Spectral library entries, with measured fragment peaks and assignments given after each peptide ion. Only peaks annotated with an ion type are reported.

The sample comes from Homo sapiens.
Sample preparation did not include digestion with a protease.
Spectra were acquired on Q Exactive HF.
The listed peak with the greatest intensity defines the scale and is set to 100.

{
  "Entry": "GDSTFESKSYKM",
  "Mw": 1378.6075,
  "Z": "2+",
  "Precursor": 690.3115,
  "masses": [120.081,1019.481,743.375,343.124,102.056,278.154,173.055,872.402,171.076,189.086,510.240,260.090,136.076,150.059,656.340,854.420,595.287,216.137],
  "heights": [100,7,6,4,4,4,4,4,3,3,2,2,2,2,2,2,2,2],
  "label": ["immonium F","y(8)","y(6)","b(4)-H2O","immonium E","y(2)","b(2)","y(7)","int(ST-H2O)","int(ST)","y(8)++","b(3)","immonium Y","y(1)","y(5)","y(7)-H2O","y(10)-H2O++","int(SK)"]
}
Conf.: 0.99